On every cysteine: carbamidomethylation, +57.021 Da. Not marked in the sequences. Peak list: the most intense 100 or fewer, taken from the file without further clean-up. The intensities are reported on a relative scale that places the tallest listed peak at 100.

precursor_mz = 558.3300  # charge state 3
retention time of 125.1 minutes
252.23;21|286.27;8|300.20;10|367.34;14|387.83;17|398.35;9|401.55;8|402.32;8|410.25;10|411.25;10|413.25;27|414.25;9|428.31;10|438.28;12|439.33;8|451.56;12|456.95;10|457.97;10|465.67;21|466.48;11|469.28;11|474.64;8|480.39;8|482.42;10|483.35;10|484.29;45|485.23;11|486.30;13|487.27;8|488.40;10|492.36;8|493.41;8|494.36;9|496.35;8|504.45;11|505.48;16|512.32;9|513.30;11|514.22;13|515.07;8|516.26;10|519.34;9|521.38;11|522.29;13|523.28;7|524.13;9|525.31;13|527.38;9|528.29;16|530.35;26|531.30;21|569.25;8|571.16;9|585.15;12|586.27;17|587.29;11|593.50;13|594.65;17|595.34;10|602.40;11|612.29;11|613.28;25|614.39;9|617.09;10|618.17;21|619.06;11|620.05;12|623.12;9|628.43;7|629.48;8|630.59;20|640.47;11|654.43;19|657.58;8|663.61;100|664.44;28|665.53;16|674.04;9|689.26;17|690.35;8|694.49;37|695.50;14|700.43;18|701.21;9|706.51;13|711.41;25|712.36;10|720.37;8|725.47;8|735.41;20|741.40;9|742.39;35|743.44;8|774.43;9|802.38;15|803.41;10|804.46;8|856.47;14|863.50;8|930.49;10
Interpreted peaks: 252.23: y2; 367.34: y3; 428.31: b4; 438.28: y4; 505.48: b10++; 640.47: b6; 694.49: b7-NH3; 695.50: b7-NH3 M+1; 711.41: b7 or b14++; 735.41: y7; 863.50: y8
Ranking:
* INEAIVAVQAIIADPK[Label:13C(6)15N(2)] [85%]
Modifications: a heavy SILAC label on K16; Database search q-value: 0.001; Protein's organism: Homo sapiens; Precursor neutral mass: 1671.968 Da

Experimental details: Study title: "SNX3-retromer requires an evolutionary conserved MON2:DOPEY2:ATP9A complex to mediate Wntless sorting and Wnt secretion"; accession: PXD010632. Organism: Homo sapiens. The sample was digested using trypsin. Data were collected with CID fragmentation on LTQ Orbitrap Velos. Fragment tolerance: 0.5 m/z.